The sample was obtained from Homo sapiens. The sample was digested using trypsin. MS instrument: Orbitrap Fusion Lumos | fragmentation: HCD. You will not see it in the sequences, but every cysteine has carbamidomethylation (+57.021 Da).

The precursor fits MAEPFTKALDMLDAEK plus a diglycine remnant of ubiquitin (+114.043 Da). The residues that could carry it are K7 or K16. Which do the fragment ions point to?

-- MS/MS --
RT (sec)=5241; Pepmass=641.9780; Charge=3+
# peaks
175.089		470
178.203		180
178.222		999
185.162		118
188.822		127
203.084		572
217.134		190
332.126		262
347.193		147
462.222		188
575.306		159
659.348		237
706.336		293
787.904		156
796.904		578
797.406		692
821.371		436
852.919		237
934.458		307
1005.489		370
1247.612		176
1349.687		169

The modified site is K7, giving MAEPFTK(+114.04)ALDMLDAEK. What is seen for y7 at 821.371, y8 at 934.458 and y9 at 1005.489 fits K7 and does not fit K16.

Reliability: 99%
Ions assigned:
a2: 175.089
b2: 203.084
b3: 332.126
y3: 347.193
y4: 462.222
y5: 575.306
PFTK(+114.04)A internal: 659.348
y6: 706.336
y13-H2O^2: 787.904
y13^2: 796.904
y13^2+i: 797.406
y7: 821.371
y14-NH3^2: 852.919
y8: 934.458
y9: 1005.489
y10: 1247.612